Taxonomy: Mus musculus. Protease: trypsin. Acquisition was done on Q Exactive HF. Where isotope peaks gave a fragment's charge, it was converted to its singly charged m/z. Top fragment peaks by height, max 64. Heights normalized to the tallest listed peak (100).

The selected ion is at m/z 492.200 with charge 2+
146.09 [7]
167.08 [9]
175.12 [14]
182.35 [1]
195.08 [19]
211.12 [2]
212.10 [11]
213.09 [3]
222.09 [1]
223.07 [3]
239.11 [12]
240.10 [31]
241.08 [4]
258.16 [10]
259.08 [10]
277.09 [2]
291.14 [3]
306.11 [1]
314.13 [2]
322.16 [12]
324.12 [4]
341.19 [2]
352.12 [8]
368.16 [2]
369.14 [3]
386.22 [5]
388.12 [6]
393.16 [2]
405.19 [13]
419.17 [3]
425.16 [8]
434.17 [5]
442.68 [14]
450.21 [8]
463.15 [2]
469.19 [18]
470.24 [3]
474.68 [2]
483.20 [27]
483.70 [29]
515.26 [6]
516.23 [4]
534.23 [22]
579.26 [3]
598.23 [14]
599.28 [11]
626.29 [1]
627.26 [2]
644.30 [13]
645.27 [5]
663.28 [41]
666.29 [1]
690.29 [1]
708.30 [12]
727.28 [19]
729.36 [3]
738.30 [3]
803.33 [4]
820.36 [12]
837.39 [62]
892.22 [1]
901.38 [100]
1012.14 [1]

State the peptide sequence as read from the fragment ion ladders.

The 2+ precursor at m/z 492.200 corresponds to a neutral mass of 982.385 Da.

y ions, from the C-terminus, starting at water plus a proton (19.018):
y1 175.12: +156.10 = R
y2 322.16: +147.04 = M(+15.99)
y3 469.19: +147.03 = M(+15.99)
y4 598.23: +129.04 = E
y5 727.28: +129.05 = E
From the last y ion up to MH+: 256.11 = tentatively Q + Q

From these steps alone: [256.11 Da]EEM[Oxidation]M[Oxidation]R.

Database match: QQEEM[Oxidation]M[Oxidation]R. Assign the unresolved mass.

256.11 Da is QQ, whose residues add up to 256.117.
The peptide's calculated mass is 982.385 Da.

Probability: 0.99
Peak annotations:
- y1, 175.12
- b2-H2O, 239.11
- b2-NH3, 240.10
- y2-CH4SO, 258.16
- y2, 322.16
- b3-H2O, 368.16
- b3-NH3, 369.14
- y3-CH4SO, 405.19
- y6-H2O^2, 419.17
- y3, 469.19
- parent-H2O^2, 483.20
- parent-H2O^2 isotope, 483.70
- y4-CH4SO, 534.23
- y4, 598.23
- y5-CH4SO, 663.28
- y5, 727.28